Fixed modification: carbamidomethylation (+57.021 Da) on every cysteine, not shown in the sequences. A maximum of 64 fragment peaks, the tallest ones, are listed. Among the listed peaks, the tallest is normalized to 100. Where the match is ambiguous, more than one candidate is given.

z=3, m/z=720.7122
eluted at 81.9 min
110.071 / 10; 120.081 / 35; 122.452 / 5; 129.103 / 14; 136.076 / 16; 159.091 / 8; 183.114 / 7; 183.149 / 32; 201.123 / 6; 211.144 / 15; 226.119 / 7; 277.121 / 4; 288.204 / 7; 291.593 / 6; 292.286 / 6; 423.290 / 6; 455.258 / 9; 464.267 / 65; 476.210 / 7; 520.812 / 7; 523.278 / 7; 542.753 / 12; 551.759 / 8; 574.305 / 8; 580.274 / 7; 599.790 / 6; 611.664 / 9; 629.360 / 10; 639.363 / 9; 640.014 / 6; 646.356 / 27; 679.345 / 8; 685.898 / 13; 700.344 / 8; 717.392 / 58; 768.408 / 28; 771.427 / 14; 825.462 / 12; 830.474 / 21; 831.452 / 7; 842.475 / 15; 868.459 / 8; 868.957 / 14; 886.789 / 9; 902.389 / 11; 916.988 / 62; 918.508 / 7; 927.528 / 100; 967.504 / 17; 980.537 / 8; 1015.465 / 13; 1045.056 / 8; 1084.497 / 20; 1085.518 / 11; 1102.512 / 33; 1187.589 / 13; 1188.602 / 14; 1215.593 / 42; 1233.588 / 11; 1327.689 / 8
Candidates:
#1 EPTPSIASDISLPIATQELR with a sodium ion in place of a proton (+21.982 Da); the site is not settled (prob. 0.90)
What each peak is:
y2 288.204
y5 646.356
y6 717.392
y7 830.474
y8 927.528
y8^2 464.267
y9^2 520.812
y14^2 768.408
y16^2 868.459
y17^2 916.988
y17^3 611.664
y18^2 967.504
b12 1233.588
y8-H2O^2 455.258
b9-H2O 902.389
b10-H2O 1015.465
b11-H2O 1102.512
b12-H2O 1215.593
SI-H2O internal 183.114
LP-CO internal 183.149
SI internal 201.123
LP internal 211.144
y16^2 M+1 868.957

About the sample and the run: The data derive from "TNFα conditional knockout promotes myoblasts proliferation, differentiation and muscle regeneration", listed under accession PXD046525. Source organism: Mus musculus. Sample conditions: material: primary myoblasts; genotype: floxed control (Tnf flox); time: 2 days differentiation; extract: cytoplasmic protein fraction. Cleaved with trypsin. Setup: Orbitrap Exploris 480, HCD.